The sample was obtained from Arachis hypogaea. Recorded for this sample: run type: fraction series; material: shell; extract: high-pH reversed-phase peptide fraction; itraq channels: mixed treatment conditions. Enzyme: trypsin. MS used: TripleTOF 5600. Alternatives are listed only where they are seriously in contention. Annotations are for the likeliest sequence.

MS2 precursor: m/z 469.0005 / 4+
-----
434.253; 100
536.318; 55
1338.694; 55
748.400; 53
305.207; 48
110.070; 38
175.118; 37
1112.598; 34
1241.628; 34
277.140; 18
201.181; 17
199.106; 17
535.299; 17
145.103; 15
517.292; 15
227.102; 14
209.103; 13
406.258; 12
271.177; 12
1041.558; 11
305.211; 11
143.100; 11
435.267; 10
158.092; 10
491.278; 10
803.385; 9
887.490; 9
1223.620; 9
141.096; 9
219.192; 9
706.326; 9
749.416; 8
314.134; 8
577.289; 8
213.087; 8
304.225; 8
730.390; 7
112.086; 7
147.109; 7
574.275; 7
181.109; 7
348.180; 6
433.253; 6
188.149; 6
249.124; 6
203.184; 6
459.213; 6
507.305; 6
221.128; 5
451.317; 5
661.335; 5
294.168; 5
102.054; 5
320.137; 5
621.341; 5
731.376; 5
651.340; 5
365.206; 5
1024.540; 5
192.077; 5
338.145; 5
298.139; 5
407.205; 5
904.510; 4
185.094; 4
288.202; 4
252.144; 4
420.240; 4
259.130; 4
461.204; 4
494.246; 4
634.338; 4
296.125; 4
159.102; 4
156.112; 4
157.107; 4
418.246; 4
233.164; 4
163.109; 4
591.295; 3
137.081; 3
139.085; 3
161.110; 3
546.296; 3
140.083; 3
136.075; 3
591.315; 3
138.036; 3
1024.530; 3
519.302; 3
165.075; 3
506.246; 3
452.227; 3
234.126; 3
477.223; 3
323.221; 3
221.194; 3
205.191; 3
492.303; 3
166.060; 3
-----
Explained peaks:
immonium E	102.054
immonium H	110.070
immonium R-NH3	112.086
y1-H2O	157.107
y1-NH3	158.092
y1	175.118
internal AH-CO	181.109
internal TP	199.106
internal AH	209.103
internal PD	213.087
internal TF-CO	221.128
internal PE	227.102
internal TF	249.124
y2-NH3	271.177
y2	288.202
internal HR	294.168
internal PDT-H2O	296.125
internal PEA	298.139
tag ion	305.211
internal PDT	314.134
internal EAH-H2O	320.137
internal EAH	338.145
a1	406.258
y3-NH3	418.246
b1	434.253
y3	435.267
internal PDTF	461.204
internal EAHR	494.246
internal HRPD	506.246
a2	507.305
b2-H2O	517.292
y4-NH3	519.302
b2	535.299
y4	536.318
internal PEAHR	591.295
y5	651.340
y11-NH3^2+	661.335
y6-H2O	730.390
y6-NH3	731.376
y6	748.400
y7-NH3	887.490
y7	904.510
y8-NH3	1024.530
y8	1041.558
y9	1112.598
y10-H2O	1223.620
y10	1241.628
y11	1338.694
Sequence: (itraq8)-ETPEAHRPDTFLR (prob. 99%)
PTMs: an iTRAQ 8-plex tag on the N-terminus
Chemical formula: C75[13C]7H129N24[15N]O25
Error: -3.6 ppm
Bond coverage: 12 of 12
Protein match: coproporphyrinogen oxidase (Ahy_B07g088937, A0A444YFW7)
Residues: 59-71
Species: Arachis hypogaea
Measured neutral mass: 1871.973 Da
Order not fixed by the main ion series: none